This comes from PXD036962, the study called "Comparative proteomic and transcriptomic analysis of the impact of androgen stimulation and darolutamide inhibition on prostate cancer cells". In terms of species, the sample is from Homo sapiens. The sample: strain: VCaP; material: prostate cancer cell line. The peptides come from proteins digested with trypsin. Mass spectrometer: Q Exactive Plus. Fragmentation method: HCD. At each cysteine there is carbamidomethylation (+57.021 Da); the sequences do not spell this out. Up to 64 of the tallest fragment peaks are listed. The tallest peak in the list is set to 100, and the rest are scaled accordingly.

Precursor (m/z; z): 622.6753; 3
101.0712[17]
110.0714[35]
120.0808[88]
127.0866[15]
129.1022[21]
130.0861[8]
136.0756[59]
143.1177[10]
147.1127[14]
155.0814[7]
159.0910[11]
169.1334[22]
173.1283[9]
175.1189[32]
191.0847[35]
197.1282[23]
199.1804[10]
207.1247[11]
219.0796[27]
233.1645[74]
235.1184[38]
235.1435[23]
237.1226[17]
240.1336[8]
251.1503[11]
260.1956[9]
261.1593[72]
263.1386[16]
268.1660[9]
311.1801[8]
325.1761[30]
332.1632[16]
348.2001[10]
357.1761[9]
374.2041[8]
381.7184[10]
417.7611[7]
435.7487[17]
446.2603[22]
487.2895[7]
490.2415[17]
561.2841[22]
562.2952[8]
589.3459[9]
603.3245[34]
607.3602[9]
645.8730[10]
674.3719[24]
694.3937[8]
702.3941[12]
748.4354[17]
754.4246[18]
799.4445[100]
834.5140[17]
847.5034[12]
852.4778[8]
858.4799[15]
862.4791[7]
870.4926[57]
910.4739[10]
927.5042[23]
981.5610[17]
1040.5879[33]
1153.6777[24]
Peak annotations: 175.1189 (y1 +R); 490.2415 (y3 +WE); 603.3245 (y4 +L); 702.3941 (y5 +V); 799.4445 (y6 +P); 927.5042 (y7 +Q); 1040.5879 (y8 +L); 1153.6777 (y9 +L); 645.8730 (y10^2 +H); 694.3937 (y11^2 +P); 219.0796 (b2 +M(ox)A); 332.1632 (b3 +L); 357.1761 (b6^2 +FPH); 910.4739 (y7-17); 155.0814 (b2-64); 268.1660 (b3-64); 191.0847 (a2); 348.2001 (PHL internal); 589.3459 (PHLLQ internal); 101.0712 (immonium Q); 110.0714 (immonium H); 120.0808 (immonium F); 159.0910 (immonium W)
Peptide: M(ox)ALFPHLLQPVLWER
Probability correct: 99%
Other candidates: n/a
Modifications: oxidation on M1; Elemental formula: C89H136N22O20S; Precursor mass error: +1.0 ppm; Intensity explained: 42%; Bond coverage: 12 of 14; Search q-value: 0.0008; From protein: Exportin-2 (CSE1L, P55060); Species: Homo sapiens; Neutral mass: 1865.004 Da